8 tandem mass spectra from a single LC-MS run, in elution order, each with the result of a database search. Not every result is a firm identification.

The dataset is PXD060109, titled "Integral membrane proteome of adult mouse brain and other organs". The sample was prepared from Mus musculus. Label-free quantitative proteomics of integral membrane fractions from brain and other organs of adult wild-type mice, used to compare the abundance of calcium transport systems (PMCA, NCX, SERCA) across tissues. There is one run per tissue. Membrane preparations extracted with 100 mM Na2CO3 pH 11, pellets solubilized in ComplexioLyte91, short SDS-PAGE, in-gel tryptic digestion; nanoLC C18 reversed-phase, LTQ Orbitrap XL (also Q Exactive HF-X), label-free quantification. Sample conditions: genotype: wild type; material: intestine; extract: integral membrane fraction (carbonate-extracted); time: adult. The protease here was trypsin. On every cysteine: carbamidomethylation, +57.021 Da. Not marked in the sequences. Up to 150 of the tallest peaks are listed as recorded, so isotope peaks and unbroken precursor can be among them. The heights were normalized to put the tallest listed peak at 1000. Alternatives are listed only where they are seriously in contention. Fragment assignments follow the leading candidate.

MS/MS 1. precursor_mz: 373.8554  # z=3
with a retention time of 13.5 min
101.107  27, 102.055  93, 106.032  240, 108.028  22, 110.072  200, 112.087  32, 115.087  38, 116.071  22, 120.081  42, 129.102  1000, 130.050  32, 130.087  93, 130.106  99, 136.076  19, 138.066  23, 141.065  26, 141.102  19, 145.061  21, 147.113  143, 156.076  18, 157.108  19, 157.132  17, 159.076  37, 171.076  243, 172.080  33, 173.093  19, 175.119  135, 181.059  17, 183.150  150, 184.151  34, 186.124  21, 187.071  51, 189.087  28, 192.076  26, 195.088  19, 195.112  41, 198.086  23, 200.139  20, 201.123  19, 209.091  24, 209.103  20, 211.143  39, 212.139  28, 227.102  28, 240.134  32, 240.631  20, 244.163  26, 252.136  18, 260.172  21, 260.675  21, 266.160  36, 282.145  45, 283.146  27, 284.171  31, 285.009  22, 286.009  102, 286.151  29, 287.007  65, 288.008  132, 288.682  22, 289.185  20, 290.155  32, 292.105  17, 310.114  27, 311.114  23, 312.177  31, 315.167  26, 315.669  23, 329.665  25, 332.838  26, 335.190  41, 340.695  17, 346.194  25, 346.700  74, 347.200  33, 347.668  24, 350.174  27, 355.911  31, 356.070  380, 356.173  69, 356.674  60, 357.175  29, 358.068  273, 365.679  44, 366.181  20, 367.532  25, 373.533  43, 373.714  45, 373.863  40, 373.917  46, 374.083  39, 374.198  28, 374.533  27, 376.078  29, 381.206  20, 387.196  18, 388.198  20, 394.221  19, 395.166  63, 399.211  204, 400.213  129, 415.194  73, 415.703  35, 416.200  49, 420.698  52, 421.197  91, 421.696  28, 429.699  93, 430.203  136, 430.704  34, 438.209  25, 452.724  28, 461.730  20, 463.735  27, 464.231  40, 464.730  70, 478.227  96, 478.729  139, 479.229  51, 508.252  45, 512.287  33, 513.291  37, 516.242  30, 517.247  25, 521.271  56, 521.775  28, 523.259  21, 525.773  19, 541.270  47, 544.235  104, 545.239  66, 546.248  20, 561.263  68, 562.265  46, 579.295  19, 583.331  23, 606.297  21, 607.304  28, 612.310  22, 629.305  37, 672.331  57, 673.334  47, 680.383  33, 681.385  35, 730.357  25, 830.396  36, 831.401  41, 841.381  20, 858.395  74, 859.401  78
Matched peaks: y1 (147.113), y2 (284.171), y4 (541.270), y5 (612.310), y9+++ (350.174), b2 (209.103), b4 (395.166), b4++ (198.086), b5 (508.252), b6 (579.295), y1-H2O (129.102), y1-NH3 (130.087), y2-H2O (266.160), y3-H2O (394.221), y4-H2O (523.259), y9-NH3++ (516.242), b9-H2O++ (478.227), imm. K (101.107), imm. E (102.055), imm. H (110.072), y1-H2O 13C (130.106)
ID: AHGELAEQHK (confidence 0.90)
Mods: none; Molecular formula: C47H74N16O16; Calculated monoisotopic mass: 1118.5469 Da; Residues whose order the peaks leave open: G3-E4, E7-Q8
Probable co-eluting peptide: DGHKPAISHR (3+, m/z 373.20): y1 (175.119), b3 (310.114), y2 (312.177), y3 (399.211), b4 (438.209), y5 (583.331), b6 (606.297), y6 (680.383)

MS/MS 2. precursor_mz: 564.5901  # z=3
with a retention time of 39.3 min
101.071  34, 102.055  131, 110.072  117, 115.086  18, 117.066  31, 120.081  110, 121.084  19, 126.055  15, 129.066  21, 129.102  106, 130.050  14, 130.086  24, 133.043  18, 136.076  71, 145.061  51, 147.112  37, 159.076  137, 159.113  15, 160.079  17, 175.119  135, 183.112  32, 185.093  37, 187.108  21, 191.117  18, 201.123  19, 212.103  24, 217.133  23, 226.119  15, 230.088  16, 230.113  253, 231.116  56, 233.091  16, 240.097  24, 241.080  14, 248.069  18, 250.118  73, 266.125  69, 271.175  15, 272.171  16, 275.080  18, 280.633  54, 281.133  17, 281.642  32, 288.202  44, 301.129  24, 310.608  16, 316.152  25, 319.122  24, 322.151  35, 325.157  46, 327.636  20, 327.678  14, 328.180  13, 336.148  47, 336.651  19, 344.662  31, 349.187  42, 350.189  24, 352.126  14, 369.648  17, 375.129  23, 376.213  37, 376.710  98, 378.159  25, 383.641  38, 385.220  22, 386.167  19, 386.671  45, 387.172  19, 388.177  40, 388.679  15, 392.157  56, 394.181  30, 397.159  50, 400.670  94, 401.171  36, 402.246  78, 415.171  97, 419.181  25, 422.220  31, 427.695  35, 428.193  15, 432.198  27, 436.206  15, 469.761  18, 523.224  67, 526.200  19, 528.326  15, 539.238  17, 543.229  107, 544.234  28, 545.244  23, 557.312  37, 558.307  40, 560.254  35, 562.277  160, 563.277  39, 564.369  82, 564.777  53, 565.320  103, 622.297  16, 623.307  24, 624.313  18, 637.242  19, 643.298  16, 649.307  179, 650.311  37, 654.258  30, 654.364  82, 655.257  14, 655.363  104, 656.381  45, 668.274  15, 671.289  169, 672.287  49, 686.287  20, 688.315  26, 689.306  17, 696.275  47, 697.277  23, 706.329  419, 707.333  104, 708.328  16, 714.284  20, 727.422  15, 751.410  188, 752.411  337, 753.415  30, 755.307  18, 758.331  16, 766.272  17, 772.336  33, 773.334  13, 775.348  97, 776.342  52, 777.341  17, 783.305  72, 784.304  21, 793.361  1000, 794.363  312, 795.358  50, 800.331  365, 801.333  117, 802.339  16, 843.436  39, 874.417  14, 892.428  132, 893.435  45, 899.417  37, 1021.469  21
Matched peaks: y1 (175.119), y2 (288.202), y3 (402.246), y4 (562.277), y4++ (281.642), y5 (649.307), y5++ (325.157), y6 (706.329), y7 (793.361), y8 (892.428), y9 (1021.469), b3 (415.171), b4 (543.229), b5 (671.289), b5++ (336.148), b6 (800.331), b6++ (400.670), y2-NH3 (271.175), y3-NH3 (385.220), y4-NH3 (545.244), y5-H2O++ (316.152), y6-H2O (688.315), y6-NH3 (689.306), y6-H2O++ (344.662), y7-H2O (775.348), y7-NH3 (776.342), y7-H2O++ (388.177), y8-H2O (874.417), b3-H2O (397.159), b4-NH3 (526.200), b5-NH3 (654.258), b5-NH3++ (327.636), b6-NH3 (783.305), b6-NH3++ (392.157), b11-NH3++ (637.242), a2 (250.118), a5 (643.298), a6 (772.336), int SG-CO (117.066), int SG (145.061), int VS-CO (159.113), int VS (187.108), int SC (248.069), int HQ (266.125), int CN (275.080), int YH (301.129), int QQE (386.167), int HQQ (394.181), int HQQE (523.224), imm. Q (101.071), imm. E (102.055), imm. H (110.072), imm. C(cam) (133.043), imm. Y (136.076), b5++ 13C (336.651), y7-H2O++ 13C (388.679), b6++ 13C (401.171), b4 13C (544.234), y4 13C (563.277), y5 13C (650.311), b5-NH3 13C (655.257), b5 13C (672.287), y6 13C (707.333), a6 13C (773.334), y7-NH3 13C (777.341), b6-NH3 13C (784.304), y7 13C (794.363), b6 13C (801.333), b6 13C2 (802.339), y8 13C (893.435)
ID: NYHQQEVSGSCNLR (confidence 0.99)
Mods: only the fixed ones; Molecular formula: C68H106N24O25S; Calculated monoisotopic mass: 1690.7482 Da; Residues whose order the peaks leave open: N1-H3

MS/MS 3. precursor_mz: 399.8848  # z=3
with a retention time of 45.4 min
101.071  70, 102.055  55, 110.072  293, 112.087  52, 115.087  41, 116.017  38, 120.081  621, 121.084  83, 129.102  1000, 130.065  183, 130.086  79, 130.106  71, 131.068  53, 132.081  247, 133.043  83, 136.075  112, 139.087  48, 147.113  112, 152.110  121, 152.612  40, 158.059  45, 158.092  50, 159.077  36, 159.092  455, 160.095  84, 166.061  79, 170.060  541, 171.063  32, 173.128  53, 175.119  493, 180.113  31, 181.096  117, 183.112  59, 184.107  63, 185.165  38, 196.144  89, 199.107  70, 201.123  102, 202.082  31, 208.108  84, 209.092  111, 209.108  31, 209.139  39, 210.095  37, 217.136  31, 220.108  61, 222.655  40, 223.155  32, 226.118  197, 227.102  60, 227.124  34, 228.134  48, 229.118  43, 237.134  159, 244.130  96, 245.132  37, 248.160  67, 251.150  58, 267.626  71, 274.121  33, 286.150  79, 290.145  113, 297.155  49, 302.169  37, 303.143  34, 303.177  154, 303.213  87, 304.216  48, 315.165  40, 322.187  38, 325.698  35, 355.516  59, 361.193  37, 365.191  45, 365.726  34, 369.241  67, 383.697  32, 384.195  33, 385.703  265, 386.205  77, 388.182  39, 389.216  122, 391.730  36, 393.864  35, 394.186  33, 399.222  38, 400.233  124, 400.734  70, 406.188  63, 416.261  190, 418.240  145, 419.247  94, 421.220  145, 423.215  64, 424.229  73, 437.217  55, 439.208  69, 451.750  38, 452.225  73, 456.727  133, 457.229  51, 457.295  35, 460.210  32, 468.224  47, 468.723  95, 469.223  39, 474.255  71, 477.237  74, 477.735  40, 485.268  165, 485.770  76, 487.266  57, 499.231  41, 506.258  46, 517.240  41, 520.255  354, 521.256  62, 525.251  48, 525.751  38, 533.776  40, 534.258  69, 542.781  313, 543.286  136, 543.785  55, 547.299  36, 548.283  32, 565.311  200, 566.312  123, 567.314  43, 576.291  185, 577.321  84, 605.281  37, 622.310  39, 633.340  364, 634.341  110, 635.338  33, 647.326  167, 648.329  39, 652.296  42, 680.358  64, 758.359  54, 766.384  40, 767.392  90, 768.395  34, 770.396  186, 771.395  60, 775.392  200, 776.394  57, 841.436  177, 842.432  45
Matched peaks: y1 (175.119), y2 (290.145), y3 (389.216), y4 (520.255), y5 (633.340), y6 (770.396), y6++ (385.703), y7 (841.436), y7++ (421.220), y8++ (485.268), y9++ (542.781), b2 (229.118), b5 (565.311), y1-NH3 (158.092), y9-H2O++ (533.776), b5-H2O (547.299), b5-NH3 (548.283), a2 (201.123), int DKA (315.165), int AHL (322.187), int DKAH (452.225), imm. H (110.072), imm. R-NH3 (112.087), y6++ 13C (386.205), y8++ 13C (485.770), y4 13C (521.256), y9++ 13C (543.286), y9++ 13C2 (543.785), b5 13C (566.312), b5 13C2 (567.314), y5 13C (634.341), y6 13C (771.395), y7 13C (842.432)
ID: IDKAHLMVDR (confidence 0.99)
Mods: none; Molecular formula: C51H88N16O15S; Calculated monoisotopic mass: 1196.6336 Da; Residues whose order the peaks leave open: none
Probable co-eluting peptide: WVHQACLQR (3+, m/z 399.87): y2 (303.177), y3 (416.261), b3 (423.215), y4 (576.291), b5 (622.310), y5 (647.326), y6 (775.392)

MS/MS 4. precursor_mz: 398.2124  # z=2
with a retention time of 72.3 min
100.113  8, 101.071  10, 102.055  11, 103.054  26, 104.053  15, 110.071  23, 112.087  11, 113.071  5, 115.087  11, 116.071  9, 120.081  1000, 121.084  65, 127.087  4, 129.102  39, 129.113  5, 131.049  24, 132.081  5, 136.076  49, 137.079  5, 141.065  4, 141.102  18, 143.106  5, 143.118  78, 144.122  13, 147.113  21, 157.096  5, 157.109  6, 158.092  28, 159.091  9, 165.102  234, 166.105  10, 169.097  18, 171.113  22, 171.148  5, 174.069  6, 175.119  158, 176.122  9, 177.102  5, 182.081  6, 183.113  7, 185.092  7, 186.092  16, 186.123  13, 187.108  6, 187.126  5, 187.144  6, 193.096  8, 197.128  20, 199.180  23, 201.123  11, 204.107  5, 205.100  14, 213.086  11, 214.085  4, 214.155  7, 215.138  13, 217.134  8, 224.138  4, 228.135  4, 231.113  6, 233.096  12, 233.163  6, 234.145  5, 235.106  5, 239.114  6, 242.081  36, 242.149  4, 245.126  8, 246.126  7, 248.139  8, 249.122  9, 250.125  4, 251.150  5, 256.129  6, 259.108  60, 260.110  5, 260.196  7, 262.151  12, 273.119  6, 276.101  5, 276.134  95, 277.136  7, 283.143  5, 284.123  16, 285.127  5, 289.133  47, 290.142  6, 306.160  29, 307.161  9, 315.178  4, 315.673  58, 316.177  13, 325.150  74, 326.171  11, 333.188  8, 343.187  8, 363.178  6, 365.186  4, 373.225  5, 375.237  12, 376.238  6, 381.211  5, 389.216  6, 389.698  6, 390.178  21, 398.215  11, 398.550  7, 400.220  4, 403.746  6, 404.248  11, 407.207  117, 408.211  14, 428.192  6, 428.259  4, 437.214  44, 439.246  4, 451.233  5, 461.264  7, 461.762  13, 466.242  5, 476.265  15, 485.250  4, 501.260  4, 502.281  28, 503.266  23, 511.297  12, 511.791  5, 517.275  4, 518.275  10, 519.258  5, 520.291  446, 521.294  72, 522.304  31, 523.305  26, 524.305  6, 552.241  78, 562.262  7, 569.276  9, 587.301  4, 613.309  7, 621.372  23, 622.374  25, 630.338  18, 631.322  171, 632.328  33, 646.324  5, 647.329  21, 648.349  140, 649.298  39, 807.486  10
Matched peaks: y1 (175.119), y2 (262.151), y3 (333.188), y6 (648.349), y1-H2O (157.109), y1-NH3 (158.092), y2-NH3 (245.126), y3-H2O (315.178), y6-H2O (630.338), y6-NH3 (631.322), y6-H2O++ (315.673), a2 (233.163), p-NH3++ (389.698), p++ (398.215), imm. M (104.053), imm. R-NH3 (112.087), imm. F (120.081), imm. R (129.113), imm. F 13C (121.084), y1 13C (176.122), y6-H2O++ 13C (316.177), y6-NH3 13C (632.328)
ID: FLAMASR (confidence 0.80); or anything else (confidence 0.20)

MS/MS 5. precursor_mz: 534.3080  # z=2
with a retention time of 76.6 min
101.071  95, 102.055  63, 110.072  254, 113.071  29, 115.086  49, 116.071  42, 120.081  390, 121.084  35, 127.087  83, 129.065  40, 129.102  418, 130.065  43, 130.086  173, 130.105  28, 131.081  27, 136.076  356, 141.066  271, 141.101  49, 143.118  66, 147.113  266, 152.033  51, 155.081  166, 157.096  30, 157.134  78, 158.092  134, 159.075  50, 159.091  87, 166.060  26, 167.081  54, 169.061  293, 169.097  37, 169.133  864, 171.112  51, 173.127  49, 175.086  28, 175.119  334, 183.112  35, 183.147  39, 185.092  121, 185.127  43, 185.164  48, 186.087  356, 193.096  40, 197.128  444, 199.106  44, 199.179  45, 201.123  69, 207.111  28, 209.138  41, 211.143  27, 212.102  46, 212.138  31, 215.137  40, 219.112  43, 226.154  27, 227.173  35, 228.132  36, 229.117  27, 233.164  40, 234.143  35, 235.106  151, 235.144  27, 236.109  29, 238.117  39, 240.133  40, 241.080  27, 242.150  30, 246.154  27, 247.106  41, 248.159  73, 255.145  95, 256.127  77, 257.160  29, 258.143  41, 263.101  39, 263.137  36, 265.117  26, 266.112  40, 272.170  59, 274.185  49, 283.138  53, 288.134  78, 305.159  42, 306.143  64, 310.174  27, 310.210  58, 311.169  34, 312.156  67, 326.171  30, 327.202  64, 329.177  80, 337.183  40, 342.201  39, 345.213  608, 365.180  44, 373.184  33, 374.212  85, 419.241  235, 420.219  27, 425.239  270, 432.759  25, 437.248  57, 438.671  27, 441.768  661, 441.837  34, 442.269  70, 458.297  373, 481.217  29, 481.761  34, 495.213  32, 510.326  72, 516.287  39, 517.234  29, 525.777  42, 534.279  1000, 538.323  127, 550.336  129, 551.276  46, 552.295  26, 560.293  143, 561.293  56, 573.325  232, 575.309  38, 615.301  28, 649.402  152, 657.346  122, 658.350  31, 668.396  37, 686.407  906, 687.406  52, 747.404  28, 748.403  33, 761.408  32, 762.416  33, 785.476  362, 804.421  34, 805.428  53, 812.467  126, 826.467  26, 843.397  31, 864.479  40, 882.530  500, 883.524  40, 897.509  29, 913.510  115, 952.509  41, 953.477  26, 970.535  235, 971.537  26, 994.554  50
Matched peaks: y1 (147.113), y2 (248.159), y3 (345.213), y4 (458.297), y5 (573.325), y6 (686.407), y7 (785.476), y8 (882.530), y8++ (441.768), b2 (186.087), b3 (283.138), y1-H2O (129.102), y1-NH3 (130.086), y3-H2O (327.202), y6-H2O (668.396), y8-H2O++ (432.759), b2-NH3 (169.061), b3-NH3 (266.112), b4-NH3 (365.180), a2 (158.092), a3 (255.145), int PVL (310.210), int NPV (311.169), int DLP (326.171), int LDL (342.201), int PVLD (425.239), int PVLDL (538.323), y1-H2O 13C (130.105), y8++ 13C (442.269), y6 13C (687.406)
ID: ANPVLDLPTK (confidence 0.99)
Mods: none; Molecular formula: C48H82N12O15; Calculated monoisotopic mass: 1066.6023 Da; Residues whose order the peaks leave open: A1-N2

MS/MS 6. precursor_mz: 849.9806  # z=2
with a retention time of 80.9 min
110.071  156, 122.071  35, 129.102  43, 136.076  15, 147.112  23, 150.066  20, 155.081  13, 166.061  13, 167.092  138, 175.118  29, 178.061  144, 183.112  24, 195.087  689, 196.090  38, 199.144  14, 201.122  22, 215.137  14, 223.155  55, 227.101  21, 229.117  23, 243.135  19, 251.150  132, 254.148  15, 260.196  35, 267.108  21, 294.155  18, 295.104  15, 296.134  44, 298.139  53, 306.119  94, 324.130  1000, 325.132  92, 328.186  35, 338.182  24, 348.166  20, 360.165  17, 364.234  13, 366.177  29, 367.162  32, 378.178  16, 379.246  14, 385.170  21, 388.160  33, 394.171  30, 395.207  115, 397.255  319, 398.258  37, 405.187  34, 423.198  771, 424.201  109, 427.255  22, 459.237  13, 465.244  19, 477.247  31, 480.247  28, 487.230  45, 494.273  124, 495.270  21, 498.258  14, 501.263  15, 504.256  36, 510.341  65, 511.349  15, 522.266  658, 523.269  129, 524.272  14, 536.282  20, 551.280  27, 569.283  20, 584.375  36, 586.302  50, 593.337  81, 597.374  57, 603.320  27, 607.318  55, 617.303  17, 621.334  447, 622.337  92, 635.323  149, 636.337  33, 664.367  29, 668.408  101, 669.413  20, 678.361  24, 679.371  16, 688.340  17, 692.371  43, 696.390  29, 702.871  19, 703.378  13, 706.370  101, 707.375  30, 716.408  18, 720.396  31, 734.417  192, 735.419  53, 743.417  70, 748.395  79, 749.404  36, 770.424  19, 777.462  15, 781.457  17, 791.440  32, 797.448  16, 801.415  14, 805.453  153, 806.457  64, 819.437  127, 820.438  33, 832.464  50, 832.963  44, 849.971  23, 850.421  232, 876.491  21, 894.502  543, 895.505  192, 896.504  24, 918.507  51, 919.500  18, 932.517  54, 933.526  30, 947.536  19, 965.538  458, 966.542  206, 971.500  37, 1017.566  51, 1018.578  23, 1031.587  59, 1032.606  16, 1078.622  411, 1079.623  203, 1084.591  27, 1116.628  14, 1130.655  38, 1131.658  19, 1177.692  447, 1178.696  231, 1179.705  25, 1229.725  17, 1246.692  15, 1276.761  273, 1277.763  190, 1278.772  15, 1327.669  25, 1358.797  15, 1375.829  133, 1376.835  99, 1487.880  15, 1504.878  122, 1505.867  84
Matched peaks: y1 (147.112), y2 (260.196), y3 (397.255), y4 (510.341), y5 (597.374), y6 (668.408), y7 (797.448), y8 (894.502), y9 (965.538), y10 (1078.622), y11 (1177.692), y12 (1276.761), y13 (1375.829), y14 (1504.878), b2 (195.087), b3 (324.130), b4 (423.198), b5 (522.266), b6 (621.334), b7 (734.417), b8 (805.453), y1-H2O (129.102), y3-H2O (379.246), y8-H2O (876.491), y9-H2O (947.536), y13-NH3 (1358.797), b3-H2O (306.119), b4-H2O (405.187), b5-H2O (504.256), b6-H2O (603.320), b7-H2O (716.408), b12-H2O++ (586.302), a2 (167.092), a3 (296.134), a5 (494.273), a6 (593.337), a8 (777.462), int SI-H2O (183.112), int VV (199.144), int SI (201.122), int IH-CO (223.155), int PE (227.101), int EV (229.117), int IH (251.150), int HE (267.108), int APE (298.139), int EVV (328.186), int SIH (338.182), int HEV-H2O (348.166), int IHI (364.234), int HEV (366.177), int PEAS (385.170), int EVVV (427.255), int HEVV (465.244), int PEASI (498.258), imm. H (110.071), b2 13C (196.090), b3 13C (325.132), y3 13C (398.258), b4 13C (424.201), y4 13C (511.349), b5 13C (523.269), b5 13C2 (524.272), b6 13C (622.337), y6 13C (669.413), b7 13C (735.419), b8 13C (806.457), y8 13C (895.505), y8 13C2 (896.504), y9 13C (966.542), y10 13C (1079.623), y11 13C (1178.696), y11 13C2 (1179.705), y12 13C (1277.763), y12 13C2 (1278.772), y13 13C (1376.835)
ID: GHEVVVIAPEASIHIK (confidence 0.99)
Mods: none; Molecular formula: C77H127N21O22; Calculated monoisotopic mass: 1697.9465 Da; Residues whose order the peaks leave open: G1-H2

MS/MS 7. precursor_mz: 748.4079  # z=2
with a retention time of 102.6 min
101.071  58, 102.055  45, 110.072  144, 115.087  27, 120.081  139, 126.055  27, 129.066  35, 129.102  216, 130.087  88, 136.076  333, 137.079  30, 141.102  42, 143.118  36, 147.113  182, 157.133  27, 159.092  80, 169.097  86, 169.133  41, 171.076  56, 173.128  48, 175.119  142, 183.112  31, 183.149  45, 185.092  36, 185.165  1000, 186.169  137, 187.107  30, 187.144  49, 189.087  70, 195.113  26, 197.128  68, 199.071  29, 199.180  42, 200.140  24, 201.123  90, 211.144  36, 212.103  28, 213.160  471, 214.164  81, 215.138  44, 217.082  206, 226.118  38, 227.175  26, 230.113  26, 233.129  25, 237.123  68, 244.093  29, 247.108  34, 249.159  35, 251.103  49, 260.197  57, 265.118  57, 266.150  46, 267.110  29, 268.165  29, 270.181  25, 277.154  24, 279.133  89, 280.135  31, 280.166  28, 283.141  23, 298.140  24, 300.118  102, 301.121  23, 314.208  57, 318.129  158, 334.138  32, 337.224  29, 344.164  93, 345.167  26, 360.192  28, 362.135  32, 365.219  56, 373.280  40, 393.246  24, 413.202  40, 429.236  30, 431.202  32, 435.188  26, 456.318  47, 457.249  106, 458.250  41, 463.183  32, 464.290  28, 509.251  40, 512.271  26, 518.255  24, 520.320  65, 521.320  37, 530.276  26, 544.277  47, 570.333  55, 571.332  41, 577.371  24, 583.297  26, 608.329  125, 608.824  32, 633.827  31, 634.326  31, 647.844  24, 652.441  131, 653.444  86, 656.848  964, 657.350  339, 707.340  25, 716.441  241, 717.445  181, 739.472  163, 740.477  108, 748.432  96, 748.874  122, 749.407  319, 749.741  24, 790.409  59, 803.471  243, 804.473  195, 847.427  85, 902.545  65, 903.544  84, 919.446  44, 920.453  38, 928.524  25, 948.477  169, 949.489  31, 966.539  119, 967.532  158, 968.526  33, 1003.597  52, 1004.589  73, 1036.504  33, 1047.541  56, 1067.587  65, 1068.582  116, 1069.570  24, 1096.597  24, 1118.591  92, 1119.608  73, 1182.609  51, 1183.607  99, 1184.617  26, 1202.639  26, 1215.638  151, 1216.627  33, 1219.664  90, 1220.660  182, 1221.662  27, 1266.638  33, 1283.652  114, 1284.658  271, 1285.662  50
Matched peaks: y1 (147.113), y2 (260.197), y3 (373.280), y4 (520.320), y6 (716.441), y7 (803.471), y8 (966.539), y9 (1067.587), y10 (1182.609), y11 (1283.652), b2 (213.160), b3 (314.208), b4 (429.236), b5 (530.276), y1-H2O (129.102), y1-NH3 (130.087), y4-CH4SO (456.318), y6-CH4SO (652.441), y7-CH4SO (739.472), y10-NH3++ (583.297), y11-CH4SO (1219.664), y11-NH3 (1266.638), y11-NH3++ (633.827), b5-H2O (512.271), a2 (185.165), int TDT-H2O (300.118), int TDT (318.129), int PVM[+15.9949] (344.164), int PVM[+15.9949]L (457.249), int PVM[+15.9949]LI (570.333), imm. Y (136.076), imm. Y 13C (137.079), a2 13C (186.169), b2 13C (214.164), int TDT-H2O 13C (301.121), int PVM[+15.9949] 13C (345.167), int PVM[+15.9949]L 13C (458.250), y4 13C (521.320), int PVM[+15.9949]LI 13C (571.332), y11-NH3++ 13C (634.326), y6-CH4SO 13C (653.444), y6 13C (717.445), y7-CH4SO 13C (740.477), y7 13C (804.473)
ID: LVTDTYSPVM[+15.9949]LIK (confidence 0.99)
Mods: oxidation on M10; Molecular formula: C68H114N14O21S; Calculated monoisotopic mass: 1494.8004 Da; Residues whose order the peaks leave open: L1-V2, P8-V9

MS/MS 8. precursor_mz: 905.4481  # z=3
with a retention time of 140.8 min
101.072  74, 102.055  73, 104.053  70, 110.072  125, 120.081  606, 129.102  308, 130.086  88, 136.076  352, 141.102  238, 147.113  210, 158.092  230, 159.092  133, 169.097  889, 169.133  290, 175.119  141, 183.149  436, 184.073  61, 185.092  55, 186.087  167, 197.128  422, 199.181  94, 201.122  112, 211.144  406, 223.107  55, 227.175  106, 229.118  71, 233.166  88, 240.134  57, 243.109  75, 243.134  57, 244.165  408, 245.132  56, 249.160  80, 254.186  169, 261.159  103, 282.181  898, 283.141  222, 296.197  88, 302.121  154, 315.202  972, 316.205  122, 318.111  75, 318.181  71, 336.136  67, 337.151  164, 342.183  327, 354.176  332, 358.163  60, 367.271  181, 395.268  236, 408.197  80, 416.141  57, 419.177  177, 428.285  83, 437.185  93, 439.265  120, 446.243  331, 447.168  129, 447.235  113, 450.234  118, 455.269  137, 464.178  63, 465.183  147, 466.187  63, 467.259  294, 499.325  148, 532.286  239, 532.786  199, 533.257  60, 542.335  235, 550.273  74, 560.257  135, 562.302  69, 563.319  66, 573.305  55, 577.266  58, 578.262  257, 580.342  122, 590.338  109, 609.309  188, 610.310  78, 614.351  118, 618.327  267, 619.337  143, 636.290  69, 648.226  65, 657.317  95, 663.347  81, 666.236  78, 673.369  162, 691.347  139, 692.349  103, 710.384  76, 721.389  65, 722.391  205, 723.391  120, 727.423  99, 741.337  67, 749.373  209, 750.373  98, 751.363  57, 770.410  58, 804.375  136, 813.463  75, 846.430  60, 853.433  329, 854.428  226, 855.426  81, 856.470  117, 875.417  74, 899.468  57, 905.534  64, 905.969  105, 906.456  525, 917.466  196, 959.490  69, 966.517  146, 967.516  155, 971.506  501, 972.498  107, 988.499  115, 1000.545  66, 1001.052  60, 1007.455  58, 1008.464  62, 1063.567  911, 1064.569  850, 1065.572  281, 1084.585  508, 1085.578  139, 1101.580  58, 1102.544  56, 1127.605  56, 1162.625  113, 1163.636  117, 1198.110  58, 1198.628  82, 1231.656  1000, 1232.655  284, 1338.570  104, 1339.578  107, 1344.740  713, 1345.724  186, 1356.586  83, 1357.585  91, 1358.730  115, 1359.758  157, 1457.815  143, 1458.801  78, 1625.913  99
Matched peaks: y1 (147.113), y3 (315.202), y4 (446.243), y5 (609.309), y6 (722.391), y7 (853.433), y8 (966.517), y9 (1063.567), y9++ (532.286), y10 (1162.625), b3 (318.111), b4 (465.183), b5 (578.262), b6 (691.347), b12 (1356.586), y1-H2O (129.102), y1-NH3 (130.086), y2-NH3 (201.122), y10-NH3++ (573.305), b4-H2O (447.168), b5-H2O (560.257), b9-H2O (1007.455), b9-NH3 (1008.464), b12-H2O (1338.570), a1 (102.055), a4 (437.185), a5 (550.273), int PVV (296.197), int GFI (318.181), int MGF (336.136), int PLM (342.183), int MLY (408.197), int GNED (416.141), int PLML (455.269), int YGNE (464.178), int PLMLY (618.327), int PLMLYM (749.373), imm. M (104.053), imm. F (120.081), imm. Y (136.076), y3 13C (316.205), b4 13C (466.187), y9++ 13C (532.786), y5 13C (610.310), b6 13C (692.349), y6 13C (723.391), int PLMLYM 13C (750.373), y8 13C (967.516), y9 13C (1064.569), y9 13C2 (1065.572), y10 13C (1163.636), b12-H2O 13C (1339.578), b12 13C (1357.585)
ID: EMGFIIYGNEDSPVVPLMLYMPAK (confidence 0.99)
Mods: none; Molecular formula: C125H192N26O35S3; Calculated monoisotopic mass: 2713.3206 Da; Residues whose order the peaks leave open: E1-G3, Y7-S12, P13-V14, P22-A23
Probable co-eluting peptide: NAPAIIFIDELDAIAPK (2+, m/z 906.00): b2 (186.087), y2 (244.165), b3 (283.141), b4 (354.176), y4 (428.285), b5 (467.259), y5 (499.325), b6 (580.342), y6 (614.351), y9 (971.506), y10 (1084.585), y11 (1231.656), y12 (1344.740), y13 (1457.815), y15 (1625.913)